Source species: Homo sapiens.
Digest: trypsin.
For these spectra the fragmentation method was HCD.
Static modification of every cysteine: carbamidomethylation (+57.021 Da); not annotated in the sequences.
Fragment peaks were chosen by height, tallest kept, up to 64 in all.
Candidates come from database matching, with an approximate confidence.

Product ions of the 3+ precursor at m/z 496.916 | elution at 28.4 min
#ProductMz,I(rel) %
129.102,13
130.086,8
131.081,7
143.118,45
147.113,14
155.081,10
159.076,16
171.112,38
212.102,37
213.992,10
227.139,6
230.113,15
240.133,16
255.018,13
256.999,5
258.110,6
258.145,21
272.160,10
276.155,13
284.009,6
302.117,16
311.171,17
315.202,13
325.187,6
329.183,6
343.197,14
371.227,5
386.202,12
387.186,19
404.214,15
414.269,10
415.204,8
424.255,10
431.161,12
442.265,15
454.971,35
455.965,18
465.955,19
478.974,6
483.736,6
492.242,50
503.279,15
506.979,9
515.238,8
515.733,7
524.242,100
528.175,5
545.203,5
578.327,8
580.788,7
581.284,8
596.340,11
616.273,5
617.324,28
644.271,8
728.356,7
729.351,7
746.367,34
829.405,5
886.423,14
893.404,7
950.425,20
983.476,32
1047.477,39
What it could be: {"VASALPGM[Oxidation]ENVQEK": "99%"}
Mods: oxidation on M8; Molecular formula: C62H105N17O23S; Calculated monoisotopic mass: 1487.7290 Da; Intensity explained: 82%; Source protein: Ras-related protein Rab-6B (RAB6B, Q9NRW1); Residues the ladder does not order: V1-A2
Peak assignments:
y(1): 147.11
y(2): 276.16
y(3): 404.21
y(4): 503.28
y(5): 617.32
y(6): 746.37
y(7): 893.40
y(8): 950.43
y(9): 1047.48
y(9) 2+: 524.24
y(10) 2+: 580.79
b(2): 171.11
b(3): 258.15
b(4): 329.18
b(5): 442.27
b(7): 596.34
y(1)-H2O: 129.10
y(1)-NH3: 130.09
y(3)-H2O: 386.20
y(3)-NH3: 387.19
y(6)-H2O: 728.36
y(7)-CH4SO: 829.41
y(8)-CH4SO: 886.42
y(9)-CH4SO: 983.48
y(9)-CH4SO 2+: 492.24
y(9)-H2O 2+: 515.24
y(9)-NH3 2+: 515.73
b(3)-H2O: 240.13
b(4)-H2O: 311.17
b(5)-H2O: 424.26
b(7)-H2O: 578.33
a(2): 143.12
a(5): 414.27
int(AS-CO): 131.08
int(PG): 155.08
int(AS): 159.08
int(ASA-H2O): 212.10
int(ASA): 230.11
int(QE): 258.11
int(SAL): 272.16
int(PGM[Oxidation]): 302.12
int(ASAL): 343.20
int(PGM[Oxidation]E): 431.16
int(PGM[Oxidation]EN): 545.20
int(PGM[Oxidation]ENV): 644.27
y(10) 2+ isotope: 581.28